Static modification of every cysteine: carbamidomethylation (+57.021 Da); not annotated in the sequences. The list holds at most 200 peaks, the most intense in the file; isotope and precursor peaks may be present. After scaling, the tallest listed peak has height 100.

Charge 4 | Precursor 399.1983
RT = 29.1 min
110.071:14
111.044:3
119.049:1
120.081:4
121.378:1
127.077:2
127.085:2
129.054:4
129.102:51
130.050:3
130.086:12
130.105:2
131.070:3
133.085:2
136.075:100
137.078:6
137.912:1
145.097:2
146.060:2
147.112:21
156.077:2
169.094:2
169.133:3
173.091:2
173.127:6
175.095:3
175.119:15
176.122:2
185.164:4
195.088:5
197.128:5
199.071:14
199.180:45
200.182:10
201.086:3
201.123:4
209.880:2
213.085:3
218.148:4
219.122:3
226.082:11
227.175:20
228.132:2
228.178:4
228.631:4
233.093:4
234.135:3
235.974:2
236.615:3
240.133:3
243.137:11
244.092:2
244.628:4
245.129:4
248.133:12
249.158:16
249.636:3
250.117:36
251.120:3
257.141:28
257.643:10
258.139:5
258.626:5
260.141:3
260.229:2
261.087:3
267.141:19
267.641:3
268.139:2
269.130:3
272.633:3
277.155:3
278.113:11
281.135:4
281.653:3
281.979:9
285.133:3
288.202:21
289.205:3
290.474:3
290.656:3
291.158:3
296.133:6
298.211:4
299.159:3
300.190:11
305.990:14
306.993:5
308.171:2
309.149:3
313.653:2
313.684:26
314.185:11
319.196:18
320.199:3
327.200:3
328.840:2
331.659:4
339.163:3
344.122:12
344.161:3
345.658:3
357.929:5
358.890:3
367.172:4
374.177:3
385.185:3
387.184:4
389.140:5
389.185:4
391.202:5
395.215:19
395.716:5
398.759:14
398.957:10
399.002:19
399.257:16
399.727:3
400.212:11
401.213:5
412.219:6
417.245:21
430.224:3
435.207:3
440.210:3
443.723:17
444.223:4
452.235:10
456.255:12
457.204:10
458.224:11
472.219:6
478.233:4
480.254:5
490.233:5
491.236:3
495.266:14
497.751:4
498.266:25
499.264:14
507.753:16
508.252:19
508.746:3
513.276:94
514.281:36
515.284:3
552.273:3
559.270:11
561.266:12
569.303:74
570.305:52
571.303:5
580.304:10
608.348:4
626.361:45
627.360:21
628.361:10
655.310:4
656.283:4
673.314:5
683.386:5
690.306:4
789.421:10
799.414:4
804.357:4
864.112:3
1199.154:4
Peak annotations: 136.075 is imm Y, 513.276 is y5, 129.102 is y1-H2O, 626.361 is y6, 250.117 is internal NY-CO, 514.281 is y5 isotope, 257.141 is y5++, 313.684 is y6++, 147.112 is y1, 627.360 is y6 isotope, 395.215 is y7++, 508.252 is y9-NH3++, 319.196 is y3, 443.723 is y8-NH3++, 507.753 is y9-H2O++, 249.158 is internal YL-CO, 110.071 is imm H, 495.266 is y5-H2O, 248.133 is y5-H2O++, 561.266 is b5, 130.086 is y1-NH3, 456.255 is y4, 314.185 is y6++ isotope, 278.113 is internal NY, 226.082 is internal EN-H2O, 789.421 is y7, 452.235 is y8++, 257.643 is y5++ isotope, 628.361 is y6 2nd isotope, 296.133 is internal GHT, 137.078 is imm Y isotope, 472.219 is b4-H2O, 490.233 is b4, 395.716 is y7++ isotope, 195.088 is internal GH, 218.148 is y2, 367.172 is internal GHTA, 281.135 is b5++, 201.123 is y2-NH3, 690.306 is b6, 804.357 is b7, 444.223 is y8-NH3++ isotope, 228.631 is y4++, 608.348 is y6-H2O, 389.185 is b3, 277.155 is internal YL, 491.236 is b4 isotope, 552.273 is y10++, 515.284 is y5 2nd isotope, 320.199 is y3 isotope, 236.615 is b4-H2O++, 201.086 is internal AE, 251.120 is internal NY-CO isotope, 345.658 is b6++, 260.141 is b2, 173.091 is internal TA, 244.092 is internal EN, 308.171 is internal LGH, 145.097 is internal TA-CO, 130.105 is y1-H2O isotope
Putative peptide: MKETAENYLGHTAK at M+1
Estimated probability: 90%
PTMs: none | Formula: C68H109N19O23S | Monoisotopic mass: 1591.7664 Da | Cleavages seen: 12 of 13 | Taxon: Homo sapiens | Order not fixed by the main ion series: M1-K2

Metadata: Origin (species): Homo sapiens. The protease used was trypsin. Precursor fragmentation: HCD.